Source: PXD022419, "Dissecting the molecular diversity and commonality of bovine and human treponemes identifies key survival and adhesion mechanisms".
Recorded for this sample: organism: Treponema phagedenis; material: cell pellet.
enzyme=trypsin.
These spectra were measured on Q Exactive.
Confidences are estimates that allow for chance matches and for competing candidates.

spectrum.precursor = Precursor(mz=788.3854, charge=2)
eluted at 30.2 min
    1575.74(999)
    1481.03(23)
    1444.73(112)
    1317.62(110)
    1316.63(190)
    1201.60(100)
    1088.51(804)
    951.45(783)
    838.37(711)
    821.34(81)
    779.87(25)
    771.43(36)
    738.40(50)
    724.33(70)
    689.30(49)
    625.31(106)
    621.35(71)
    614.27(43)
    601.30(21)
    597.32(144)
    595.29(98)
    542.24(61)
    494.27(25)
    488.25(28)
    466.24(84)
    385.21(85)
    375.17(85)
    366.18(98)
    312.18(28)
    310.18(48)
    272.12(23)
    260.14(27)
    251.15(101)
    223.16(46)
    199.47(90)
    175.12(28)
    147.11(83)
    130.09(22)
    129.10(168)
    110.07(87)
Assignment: MKDLHINEEYAGR 99%
Modified residues: none | Molecular formula: C67H106N20O22S | Theoretical neutral mass: 1574.7511 Da | Mass error: +3.2 ppm | Share of listed intensity explained: 67% | Backbone bonds with an ion: 10 of 12 | Source protein: Component of SufBCD complex, ATP-binding component of ABC superfamily (sufC, A0A0B7GTI4) | Protein positions: 127-139 | Observed mass: 1574.756 Da | Order not fixed by the main ion series: Y10-G12
Fragment matches:
    1575.74(999) none
    1481.03(23) none
    1444.73(112) y12
    1317.62(110) none
    1316.63(190) y11
    1201.60(100) y10
    1088.51(804) y9
    951.45(783) y8
    838.37(711) y7
    821.34(81) y7-17
    779.87(25) precursor-17(2+)
    771.43(36) none
    738.40(50) b6
    724.33(70) y6
    689.30(49) none
    625.31(106) b5
    621.35(71) none
    614.27(43) none
    601.30(21) y10(2+)
    597.32(144) a5
    595.29(98) y5
    542.24(61) none
    494.27(25) int KDLH
    488.25(28) b4
    466.24(84) y4
    385.21(85) none
    375.17(85) b3
    366.18(98) int DLH
    312.18(28) none
    310.18(48) none
    272.12(23) none
    260.14(27) b2
    251.15(101) int LH
    223.16(46) int LH-28
    199.47(90) none
    175.12(28) y1
    147.11(83) none
    130.09(22) none
    129.10(168) none
    110.07(87) immonium H